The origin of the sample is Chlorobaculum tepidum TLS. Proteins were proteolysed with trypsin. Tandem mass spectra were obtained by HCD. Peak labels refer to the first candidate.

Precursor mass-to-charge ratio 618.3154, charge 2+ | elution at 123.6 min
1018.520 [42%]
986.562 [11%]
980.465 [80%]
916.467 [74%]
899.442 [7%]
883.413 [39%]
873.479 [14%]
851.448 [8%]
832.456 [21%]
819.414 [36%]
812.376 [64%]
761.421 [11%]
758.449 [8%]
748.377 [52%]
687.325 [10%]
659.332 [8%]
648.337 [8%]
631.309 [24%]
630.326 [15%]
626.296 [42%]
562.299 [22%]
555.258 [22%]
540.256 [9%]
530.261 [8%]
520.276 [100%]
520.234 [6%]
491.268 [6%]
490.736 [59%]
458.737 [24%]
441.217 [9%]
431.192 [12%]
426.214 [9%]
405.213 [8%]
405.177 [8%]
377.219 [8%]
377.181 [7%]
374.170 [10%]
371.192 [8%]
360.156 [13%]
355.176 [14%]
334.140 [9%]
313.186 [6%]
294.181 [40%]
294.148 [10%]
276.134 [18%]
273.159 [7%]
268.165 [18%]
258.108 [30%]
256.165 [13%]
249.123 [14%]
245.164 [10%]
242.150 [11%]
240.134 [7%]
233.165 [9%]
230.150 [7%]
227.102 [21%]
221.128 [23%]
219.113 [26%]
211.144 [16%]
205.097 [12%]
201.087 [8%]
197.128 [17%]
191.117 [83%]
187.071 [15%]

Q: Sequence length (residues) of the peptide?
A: 11 residues in total.

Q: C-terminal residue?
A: Lysine, i.e. K.

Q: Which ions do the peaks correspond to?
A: 980.465 [y(8)], 916.467 [y(8)-CH4SO], 812.376 [y(6)], 490.736 [y(8)(2+)], 748.377 [y(6)-CH4SO], 626.296 [y(5)], 883.413 [y(7)], 819.414 [y(7)-CH4SO], 458.737 [y(8)-CH4SO(2+)], 555.258 [y(4)], 562.299 [y(5)-CH4SO], 355.176 [int. PAW], 256.165 [b(3)], 294.148 [y(2)], 687.325 [int. PAWANF], 426.214 [int. PAWA], 441.217 [y(3)], 540.256 [int. PAWAN], 377.219 [y(3)-CH4SO], 230.150 [y(2)-CH4SO]

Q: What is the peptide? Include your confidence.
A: AALPAWANFM(+15.99)K - 99%